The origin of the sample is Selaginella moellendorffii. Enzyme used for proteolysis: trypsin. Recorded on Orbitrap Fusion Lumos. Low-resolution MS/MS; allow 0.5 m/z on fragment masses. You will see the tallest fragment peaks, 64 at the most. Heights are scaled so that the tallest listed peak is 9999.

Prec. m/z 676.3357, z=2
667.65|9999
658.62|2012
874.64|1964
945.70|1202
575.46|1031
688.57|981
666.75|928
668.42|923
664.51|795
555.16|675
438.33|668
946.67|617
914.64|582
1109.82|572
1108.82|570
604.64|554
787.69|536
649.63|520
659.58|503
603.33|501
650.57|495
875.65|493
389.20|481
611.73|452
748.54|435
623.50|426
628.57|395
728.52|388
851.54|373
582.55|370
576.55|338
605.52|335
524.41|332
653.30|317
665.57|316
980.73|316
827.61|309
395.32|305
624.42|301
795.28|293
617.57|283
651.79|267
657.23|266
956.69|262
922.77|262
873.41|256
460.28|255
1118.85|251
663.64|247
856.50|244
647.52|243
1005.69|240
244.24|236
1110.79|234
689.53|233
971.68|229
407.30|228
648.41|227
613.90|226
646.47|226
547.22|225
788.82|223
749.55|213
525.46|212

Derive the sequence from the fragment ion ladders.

Taking the precursor at m/z 676.3357 with its charge of 2+, we get a neutral mass of 1350.657 Da.

Take water plus a proton (19.018) as the start and read the y series from the C-terminus:
y? 438.33: +419.31 = a gap that this step does not resolve
y? 575.46: +137.13 = H
y? 688.57: +113.11 = L/I
y? 787.69: +99.12 = V
y? 874.64: +86.95 = S
y? 945.70: +71.06 = A
y? 1108.82: +163.12 = Y
MH+ exceeds the last y ion by 242.84, corresponding to maybe D + K/Q, or E + N, or G + W, or R + S; order not shown

From the N-terminus, the b series, with one proton (1.007) as its origin:
b2 244.24: +243.23 = maybe D + K/Q, or E + N, or G + W, or R + S; order not shown
b3 407.30: +163.06 = Y
b? 664.51: +257.21 = maybe A + W, or E + K/Q, or R + T; order not shown
b? 914.64: +250.13 = maybe C + F, or C + M(+15.99), or H + L/I, or S + Y; order not shown
b? 971.68: +57.04 = G
b? 1118.85: +147.17 = F
End of the b ladder to MH+ - H2O: 214.80 = maybe K/Q + S, or N + T; order not shown

That gives [gap 243.23]YASVLHGF[gap 214.80]; these steps do not settle the rest. Each L may be isoleucine.

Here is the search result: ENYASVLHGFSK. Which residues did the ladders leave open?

Gap 243.23 -> EN (243.086)
Gap 214.80 -> SK (215.127)
The whole peptide comes to 1350.657 Da, against 1350.657 measured.

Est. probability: 99%
Peak identities: 667.65 = parent-18^2+, 874.64 = y8, 945.70 = y9, 575.46 = y5, 688.57 = y6, 664.51 = b6, 438.33 = y4, 946.67 = y9 13C, 914.64 = b8, 1108.82 = y10, 787.69 = y7, 875.65 = y8 13C, 576.55 = y5 13C, 665.57 = b6 13C, 460.28 = b4-18, 1118.85 = b10, 647.52 = b6-17, 244.24 = b2, 689.53 = y6 13C, 971.68 = b9, 407.30 = b3, 646.47 = b6-18, 788.82 = y7 13C